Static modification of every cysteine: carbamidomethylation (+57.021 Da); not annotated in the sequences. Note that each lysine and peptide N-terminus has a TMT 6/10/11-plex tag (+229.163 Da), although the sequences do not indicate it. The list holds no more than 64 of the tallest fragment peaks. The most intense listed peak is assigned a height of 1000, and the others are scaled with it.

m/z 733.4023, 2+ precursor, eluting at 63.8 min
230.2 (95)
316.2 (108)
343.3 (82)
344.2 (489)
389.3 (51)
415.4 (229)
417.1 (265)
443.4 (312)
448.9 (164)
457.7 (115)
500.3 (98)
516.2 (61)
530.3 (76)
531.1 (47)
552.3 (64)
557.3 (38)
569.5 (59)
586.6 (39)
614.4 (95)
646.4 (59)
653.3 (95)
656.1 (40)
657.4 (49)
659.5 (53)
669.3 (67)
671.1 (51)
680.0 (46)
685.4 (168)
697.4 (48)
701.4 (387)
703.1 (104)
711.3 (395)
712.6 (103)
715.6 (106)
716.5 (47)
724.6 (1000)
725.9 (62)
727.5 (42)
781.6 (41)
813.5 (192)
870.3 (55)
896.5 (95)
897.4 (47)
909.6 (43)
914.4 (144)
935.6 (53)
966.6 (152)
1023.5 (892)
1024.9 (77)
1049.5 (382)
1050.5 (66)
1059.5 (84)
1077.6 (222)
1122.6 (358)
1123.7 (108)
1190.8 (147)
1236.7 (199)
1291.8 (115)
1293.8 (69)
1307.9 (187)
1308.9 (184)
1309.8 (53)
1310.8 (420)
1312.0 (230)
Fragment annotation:
* 389.3 = y3
* 552.3 = y4
* 653.3 = y5
* 781.6 = y6
* 909.6 = y8
* 966.6 = y9
* 1023.5 = y10
* 1122.6 = y11
* 344.2 = b1
* 443.4 = b2
* 500.3 = b3
* 557.3 = b4
* 614.4 = b5
* 685.4 = b6
* 813.5 = b7
* 1077.6 = b9
* 1190.8 = b10
* 1291.8 = b11
* 896.5 = b8-18
* 316.2 = a1
* 415.4 = a2
* 657.4 = a6
* 724.6 = prec-18^2
* 897.4 = b8-18 M+1
* 1123.7 = y11 M+1
Matches:
#1 NVGGGAQTYITR, confident, 99%
Modified residues: only the fixed ones
Theoretical neutral mass: 1464.7888 Da
Precursor error: +0.9 ppm
Explained intensity: 52%
Backbone bonds with an ion: 11 of 11
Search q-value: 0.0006
Protein match: Profilin (PAPYR_7063, A0ABQ8UHU8)
Protein positions: 59-70
Neutral mass: 1464.790 Da
Termini: one end was not made by the enzyme
Order not fixed by the main ion series: none

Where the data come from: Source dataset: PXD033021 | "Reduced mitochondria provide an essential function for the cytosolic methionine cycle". Biological source: Paratrimastix pyriformis. Protein digestion was performed with trypsin. MS/MS on Orbitrap Fusion, fragmentation by CID. The fragment scans are low resolution (about ±0.5 m/z).